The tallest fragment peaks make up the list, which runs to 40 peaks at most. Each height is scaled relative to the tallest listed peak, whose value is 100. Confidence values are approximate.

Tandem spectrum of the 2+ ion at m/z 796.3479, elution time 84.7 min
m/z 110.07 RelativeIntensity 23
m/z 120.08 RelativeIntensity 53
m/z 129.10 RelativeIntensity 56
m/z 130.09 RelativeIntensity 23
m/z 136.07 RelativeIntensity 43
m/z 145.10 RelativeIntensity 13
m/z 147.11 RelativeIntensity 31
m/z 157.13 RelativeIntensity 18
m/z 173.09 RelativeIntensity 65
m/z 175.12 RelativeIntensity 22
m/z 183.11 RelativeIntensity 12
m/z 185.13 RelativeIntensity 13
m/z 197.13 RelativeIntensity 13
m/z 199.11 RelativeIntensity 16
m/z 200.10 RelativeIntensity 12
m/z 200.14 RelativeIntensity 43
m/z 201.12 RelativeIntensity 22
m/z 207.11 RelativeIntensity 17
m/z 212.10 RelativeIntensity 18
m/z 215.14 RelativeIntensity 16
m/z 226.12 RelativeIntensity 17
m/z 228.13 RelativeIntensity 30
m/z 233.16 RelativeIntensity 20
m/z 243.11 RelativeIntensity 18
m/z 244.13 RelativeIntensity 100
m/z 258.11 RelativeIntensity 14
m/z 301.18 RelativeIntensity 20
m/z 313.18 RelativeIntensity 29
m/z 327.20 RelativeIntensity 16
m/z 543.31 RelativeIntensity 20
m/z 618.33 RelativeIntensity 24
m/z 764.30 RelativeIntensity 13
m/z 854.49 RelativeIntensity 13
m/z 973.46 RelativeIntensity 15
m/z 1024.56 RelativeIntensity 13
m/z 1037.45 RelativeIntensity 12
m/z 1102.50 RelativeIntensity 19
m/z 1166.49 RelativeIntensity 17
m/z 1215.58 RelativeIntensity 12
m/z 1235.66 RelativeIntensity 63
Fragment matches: 147.11 y1, 764.30 y7, 129.10 y1-H2O, 130.09 y1-NH3, 233.16 a2, 120.08 F immonium, 136.07 Y immonium
Ranking:
- FLQEFYSEDDNGK 0.60

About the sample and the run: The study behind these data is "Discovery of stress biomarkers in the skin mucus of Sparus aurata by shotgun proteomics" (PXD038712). The sample was obtained from Sparus aurata. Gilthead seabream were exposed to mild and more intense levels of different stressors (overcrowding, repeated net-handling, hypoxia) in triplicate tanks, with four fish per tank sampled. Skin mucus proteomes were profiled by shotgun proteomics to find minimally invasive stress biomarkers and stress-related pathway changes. Experimental condition: material: skin mucus; treatment: hypoxia. Protease for the digest: trypsin. MS/MS acquired on Q Exactive.